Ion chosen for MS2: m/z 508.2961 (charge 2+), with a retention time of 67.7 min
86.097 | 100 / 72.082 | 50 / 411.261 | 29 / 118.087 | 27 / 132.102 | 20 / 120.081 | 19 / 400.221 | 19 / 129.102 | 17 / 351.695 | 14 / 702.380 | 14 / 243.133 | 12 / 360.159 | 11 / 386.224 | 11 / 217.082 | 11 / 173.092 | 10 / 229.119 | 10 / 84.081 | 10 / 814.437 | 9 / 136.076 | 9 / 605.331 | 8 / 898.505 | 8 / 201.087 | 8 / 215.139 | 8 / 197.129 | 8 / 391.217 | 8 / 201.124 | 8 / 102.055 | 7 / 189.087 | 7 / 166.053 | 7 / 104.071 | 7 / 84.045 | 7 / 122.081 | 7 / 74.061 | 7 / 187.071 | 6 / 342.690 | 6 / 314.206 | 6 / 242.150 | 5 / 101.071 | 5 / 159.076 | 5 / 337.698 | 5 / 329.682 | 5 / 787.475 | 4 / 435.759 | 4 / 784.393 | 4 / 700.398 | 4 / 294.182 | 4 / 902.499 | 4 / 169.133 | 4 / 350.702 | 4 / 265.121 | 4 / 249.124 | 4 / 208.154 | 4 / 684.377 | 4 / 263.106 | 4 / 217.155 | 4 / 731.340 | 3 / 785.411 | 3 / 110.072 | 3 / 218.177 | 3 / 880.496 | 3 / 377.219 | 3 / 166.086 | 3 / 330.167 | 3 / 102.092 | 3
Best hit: IDKFTPPVV (very strong)
Error: +2.6 ppm
Cleavages seen: 6 of 8
From protein: HLA class II histocompatibility antigen, DR alpha chain (HLA-DRA, P01903)
Species: Homo sapiens
Assignments: 86.10 L/I immonium, 72.08 V immonium, 411.26 y4, 118.09 y1, 120.08 F immonium, 400.22 b7(2+), 351.70 b6(2+), 702.38 b6, 229.12 b2, 84.08 K-17 immonium, 605.33 b5, 898.51 b8, 197.13 internal PV, 391.22 b7-18(2+), 201.12 a2, 74.06 T immonium, 342.69 b6-18(2+), 314.21 y3, 787.48 y7, 294.18 internal PPV, 902.50 y8, 169.13 internal PV-28, 249.12 internal FT, 684.38 b6-18, 217.16 y2, 880.50 b8-18, 377.22 internal KFT

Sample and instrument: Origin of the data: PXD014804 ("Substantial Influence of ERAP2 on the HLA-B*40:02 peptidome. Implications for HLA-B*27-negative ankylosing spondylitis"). The origin of the sample is Homo sapiens. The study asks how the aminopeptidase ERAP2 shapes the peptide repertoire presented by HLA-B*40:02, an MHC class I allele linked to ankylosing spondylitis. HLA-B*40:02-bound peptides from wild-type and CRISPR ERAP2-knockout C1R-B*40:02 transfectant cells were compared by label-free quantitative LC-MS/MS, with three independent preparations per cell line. Sample conditions: strain: HMy2.C1R transfected with HLA-B*40:02; material: B lymphoblastoid cells; extract: HLA class I-bound peptides (W6/32 immunoaffinity, acid elution). No protease was used to prepare these peptides. Which instrument and fragmentation? Q Exactive and HCD.